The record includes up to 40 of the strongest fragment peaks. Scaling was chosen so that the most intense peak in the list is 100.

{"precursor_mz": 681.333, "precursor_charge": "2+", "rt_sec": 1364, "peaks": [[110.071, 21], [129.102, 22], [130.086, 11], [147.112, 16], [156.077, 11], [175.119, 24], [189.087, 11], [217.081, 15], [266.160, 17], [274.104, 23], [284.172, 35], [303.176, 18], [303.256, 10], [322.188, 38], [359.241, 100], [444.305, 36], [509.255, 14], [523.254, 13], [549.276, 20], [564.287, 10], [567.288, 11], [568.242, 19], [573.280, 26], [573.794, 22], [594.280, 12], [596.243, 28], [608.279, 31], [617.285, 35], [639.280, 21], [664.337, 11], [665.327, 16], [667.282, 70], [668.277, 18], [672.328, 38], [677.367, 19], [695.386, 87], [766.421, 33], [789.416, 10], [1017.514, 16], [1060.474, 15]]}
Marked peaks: 110.071 [imm. H], 129.102 [y1-H2O], 130.086 [y1-NH3], 147.112 [y1], 189.087 [a2], 217.081 [b2], 266.160 [y2-H2O], 274.104 [b3], 284.172 [y2], 549.276 [internal-PGKEH], 564.287 [y12-H2O^2], 596.243 [b7], 608.279 [b13^2], 639.280 [a8], 667.282 [b8], 672.328 [precursor-H2O^2], 677.367 [y6-H2O], 695.386 [y6], 766.421 [y7], 1017.514 [y10], 1060.474 [b12-H2O]
What it could be: {"SEGAGGHAPGKEHK": 0.99}
Mods: none
Monoisotopic mass: 1360.6484 Da
Share of listed intensity explained: 56%
Bonds covered: 7 of 13
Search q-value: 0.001
Protein match: 5'-AMP-activated protein kinase subunit beta-2 (PRKAB2, O43741)
Organism: Homo sapiens
Precursor neutral mass: 1360.651 Da

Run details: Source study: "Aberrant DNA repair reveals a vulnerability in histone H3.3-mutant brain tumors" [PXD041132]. The biological material was derived from Homo sapiens. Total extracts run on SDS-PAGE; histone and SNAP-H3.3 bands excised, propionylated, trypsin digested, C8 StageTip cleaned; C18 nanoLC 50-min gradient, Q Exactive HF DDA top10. Experimental condition: strain: U2OS; material: cells (histone gel bands from total extract). Protease for the digest: trypsin. Acquisition: HCD on Q Exactive HF.